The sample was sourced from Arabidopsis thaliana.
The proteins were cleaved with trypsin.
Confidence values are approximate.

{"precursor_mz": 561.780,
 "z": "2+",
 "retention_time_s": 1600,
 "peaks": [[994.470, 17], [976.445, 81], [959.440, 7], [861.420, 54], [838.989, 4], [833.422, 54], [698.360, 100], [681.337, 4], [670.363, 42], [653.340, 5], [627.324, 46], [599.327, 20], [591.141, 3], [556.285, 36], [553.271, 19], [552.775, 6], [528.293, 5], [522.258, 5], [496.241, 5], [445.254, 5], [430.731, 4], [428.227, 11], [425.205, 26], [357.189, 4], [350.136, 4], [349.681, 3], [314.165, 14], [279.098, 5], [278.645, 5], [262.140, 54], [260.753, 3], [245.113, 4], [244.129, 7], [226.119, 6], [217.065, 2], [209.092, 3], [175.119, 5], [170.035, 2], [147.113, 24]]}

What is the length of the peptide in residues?
Its length is 10 residues.

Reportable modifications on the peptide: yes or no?
None.

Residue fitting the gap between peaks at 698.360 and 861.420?
Gap 163.060: tyrosine (Y), residue mass 163.063.

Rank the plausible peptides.
RAEAQAAYDK (0.99)

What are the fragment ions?
698.360 -> b7; 976.445 -> b9; 861.420 -> b8; 262.140 -> y2; 627.324 -> b6; 670.363 -> a7; 556.285 -> b5; 425.205 -> y3; 147.113 -> y1; 599.327 -> a6; 553.271 -> precursor-17^2; 314.165 -> b6^2; 428.227 -> b4; 244.129 -> y2-18; 552.775 -> precursor-18^2; 279.098 -> internal YD; 496.241 -> y4; 278.645 -> b5^2; 528.293 -> a5; 357.189 -> b3; 350.136 -> internal AYD; 681.337 -> b7-17; 245.113 -> y2-17; 349.681 -> b7^2

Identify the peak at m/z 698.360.
The peak at m/z 698.360 is the ion b7, which here means the first 7 residues (RAEAQAA), charge 1+.

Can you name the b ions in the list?
b3, b4, b5, b6, b7, b8 and b9.

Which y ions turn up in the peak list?
y1, y2, y3 and y4.